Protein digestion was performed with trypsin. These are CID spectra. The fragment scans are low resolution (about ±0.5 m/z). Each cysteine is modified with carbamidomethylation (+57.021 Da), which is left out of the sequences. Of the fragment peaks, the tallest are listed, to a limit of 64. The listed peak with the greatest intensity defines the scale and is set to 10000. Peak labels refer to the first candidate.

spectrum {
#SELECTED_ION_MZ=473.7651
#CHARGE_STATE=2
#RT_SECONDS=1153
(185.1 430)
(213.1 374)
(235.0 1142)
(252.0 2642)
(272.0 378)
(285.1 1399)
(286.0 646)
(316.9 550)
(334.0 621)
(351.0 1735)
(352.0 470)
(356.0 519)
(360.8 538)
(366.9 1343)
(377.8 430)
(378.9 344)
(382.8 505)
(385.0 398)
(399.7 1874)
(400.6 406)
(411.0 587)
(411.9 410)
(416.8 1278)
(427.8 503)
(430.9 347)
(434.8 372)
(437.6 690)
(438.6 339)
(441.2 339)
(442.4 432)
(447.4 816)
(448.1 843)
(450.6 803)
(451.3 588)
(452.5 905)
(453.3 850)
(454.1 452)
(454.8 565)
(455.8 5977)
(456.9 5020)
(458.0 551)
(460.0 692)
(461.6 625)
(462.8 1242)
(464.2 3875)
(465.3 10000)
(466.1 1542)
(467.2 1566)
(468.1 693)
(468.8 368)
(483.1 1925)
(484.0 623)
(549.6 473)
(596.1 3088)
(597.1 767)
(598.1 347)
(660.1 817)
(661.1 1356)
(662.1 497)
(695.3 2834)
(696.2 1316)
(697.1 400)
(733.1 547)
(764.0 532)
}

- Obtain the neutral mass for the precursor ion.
  Applying (m/z − 1.00728) × 2 yields 945.516 Da.

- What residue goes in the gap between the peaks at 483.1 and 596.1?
  The gap amounts to 113.0; the matching residue is leucine or isoleucine (L/I) at residue mass 113.1.

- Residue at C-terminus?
  Arginine (R)

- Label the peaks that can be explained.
  272.0 -> y2; 483.1 -> y4; 596.1 -> y5; 695.3 -> y6; 416.8 -> y7++; 252.0 -> b2; 351.0 -> b3; 464.2 -> b4; 235.0 -> b2-NH3; 334.0 -> b3-NH3; 352.0 -> b3 13C; 484.0 -> y4 13C; 597.1 -> y5 13C; 696.2 -> y6 13C

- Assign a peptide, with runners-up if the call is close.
  NHVLPNPR - 95%

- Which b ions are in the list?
  b2, b3 and b4.

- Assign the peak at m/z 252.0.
  The peak at m/z 252.0 is assigned to b2, which represents the first 2 residues (NH), charge 1+.

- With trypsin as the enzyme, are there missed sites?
  No missed sites.

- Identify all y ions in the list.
  y2, y4, y5, y6 and y7.